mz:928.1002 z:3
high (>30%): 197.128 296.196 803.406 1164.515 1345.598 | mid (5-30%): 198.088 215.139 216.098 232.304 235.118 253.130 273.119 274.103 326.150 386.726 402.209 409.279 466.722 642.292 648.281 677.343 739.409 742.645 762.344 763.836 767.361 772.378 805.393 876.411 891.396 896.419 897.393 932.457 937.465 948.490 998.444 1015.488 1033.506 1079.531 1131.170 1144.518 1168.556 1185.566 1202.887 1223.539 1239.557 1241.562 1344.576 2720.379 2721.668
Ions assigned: 803.406 (y7), 402.209 (y7++), 932.457 (y8), 466.722 (y8++), 1079.531 (y9), 1239.557 (y10), 1015.488 (b9), 1144.518 (b10), 772.378 (b14++), 739.409 (y7-CH4SO), 998.444 (b9-NH3)
Assignment: AYH[Oxidation]EQLSVAEITNAC[Carbamidomethyl]FEPANQM[Oxidation]VK - 0.35
Observed mass: 2781.279 Da

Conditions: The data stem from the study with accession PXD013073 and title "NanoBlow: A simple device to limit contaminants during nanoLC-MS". The sample originates from Mus musculus. Sample conditions: material: brain tryptic digest; dose: 100 ng peptide injected. Digest: trypsin. Acquisition: HCD on Q Exactive.